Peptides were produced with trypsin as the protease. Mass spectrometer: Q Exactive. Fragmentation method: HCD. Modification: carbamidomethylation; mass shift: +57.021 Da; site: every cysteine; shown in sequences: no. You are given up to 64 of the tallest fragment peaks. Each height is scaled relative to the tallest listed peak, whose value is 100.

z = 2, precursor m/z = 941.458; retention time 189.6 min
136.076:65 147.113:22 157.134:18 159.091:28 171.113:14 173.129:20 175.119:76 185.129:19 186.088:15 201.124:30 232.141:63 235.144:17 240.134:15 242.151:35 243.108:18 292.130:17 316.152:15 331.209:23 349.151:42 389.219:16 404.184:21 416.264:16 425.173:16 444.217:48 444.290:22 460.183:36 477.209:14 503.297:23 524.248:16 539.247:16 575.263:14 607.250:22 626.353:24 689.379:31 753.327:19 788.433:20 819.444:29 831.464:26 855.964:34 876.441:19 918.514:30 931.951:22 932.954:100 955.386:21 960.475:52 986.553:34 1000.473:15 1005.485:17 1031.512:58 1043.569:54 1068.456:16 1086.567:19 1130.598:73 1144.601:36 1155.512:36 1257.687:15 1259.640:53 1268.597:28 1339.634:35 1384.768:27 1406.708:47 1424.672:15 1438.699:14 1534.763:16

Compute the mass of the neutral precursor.
First m/z − 1.00728, then × 2: 1880.901 Da.

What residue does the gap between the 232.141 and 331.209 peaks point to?
The gap is 99.068, which matches valine (V), residue mass 99.068.

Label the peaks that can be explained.
| m/z | ion |
|---|---|
| 173.129 | a2 |
| 175.119 | y1 |
| 201.124 | b2 |
| 232.141 | y2 |
| 316.152 | b3 |
| 331.209 | y3 |
| 444.290 | y4 |
| 819.444 | y7 |
| 918.514 | y8 |
| 932.954 | parent-NH3^2+ |

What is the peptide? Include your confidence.
VTDADTM(+15.99)DVVEM(+15.99)VLVGR
Conf.: good, 90%
Not ruled out: n/a